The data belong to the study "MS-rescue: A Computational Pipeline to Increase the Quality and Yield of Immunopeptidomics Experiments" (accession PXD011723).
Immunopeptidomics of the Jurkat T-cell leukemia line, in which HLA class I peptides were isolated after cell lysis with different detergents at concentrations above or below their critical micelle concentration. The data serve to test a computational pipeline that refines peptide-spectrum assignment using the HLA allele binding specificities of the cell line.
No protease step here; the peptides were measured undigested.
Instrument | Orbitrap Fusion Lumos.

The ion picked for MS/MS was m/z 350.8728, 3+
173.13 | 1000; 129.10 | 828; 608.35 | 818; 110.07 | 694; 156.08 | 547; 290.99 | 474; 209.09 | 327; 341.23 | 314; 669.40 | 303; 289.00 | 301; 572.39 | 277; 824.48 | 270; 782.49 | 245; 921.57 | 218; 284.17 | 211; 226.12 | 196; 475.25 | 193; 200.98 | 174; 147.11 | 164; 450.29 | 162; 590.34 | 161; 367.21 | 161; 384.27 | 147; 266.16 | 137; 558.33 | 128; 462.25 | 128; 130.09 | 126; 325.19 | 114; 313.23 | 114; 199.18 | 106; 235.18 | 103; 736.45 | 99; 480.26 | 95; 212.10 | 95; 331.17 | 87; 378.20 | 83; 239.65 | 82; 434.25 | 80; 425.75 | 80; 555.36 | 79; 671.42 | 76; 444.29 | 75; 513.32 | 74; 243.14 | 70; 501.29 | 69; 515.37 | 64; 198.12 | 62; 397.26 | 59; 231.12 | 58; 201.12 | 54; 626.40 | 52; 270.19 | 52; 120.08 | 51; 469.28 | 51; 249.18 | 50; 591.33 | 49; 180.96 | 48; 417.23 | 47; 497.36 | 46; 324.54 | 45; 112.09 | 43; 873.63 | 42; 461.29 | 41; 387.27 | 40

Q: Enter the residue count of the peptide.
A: A total of 9 residues.

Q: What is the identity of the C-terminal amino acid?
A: Lysine (K)

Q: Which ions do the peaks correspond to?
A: 173.13 (a2), 129.10 (y1-18), 608.35 (y5), 110.07 (imm(H)), 284.17 (y2), 147.11 (y1), 266.16 (y2-18), 462.25 (internal PNIH), 130.09 (y1-17), 325.19 (internal PNI), 736.45 (y6), 425.75 (y7(2+)), 397.26 (y3), 201.12 (b2), 417.23 (y7-17(2+))

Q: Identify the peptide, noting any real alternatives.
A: SLNKPNIHK (0.99)

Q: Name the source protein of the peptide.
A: Zinc finger protein 251 (ZNF251, Q9BRH9), residues 154 to 162.

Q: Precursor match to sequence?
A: That is an error of -1.5 ppm, since the calculated m/z is 350.8733.

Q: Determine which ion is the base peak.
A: m/z 173.13: a2, the first 2 residues (SL), charge 1+, minus CO.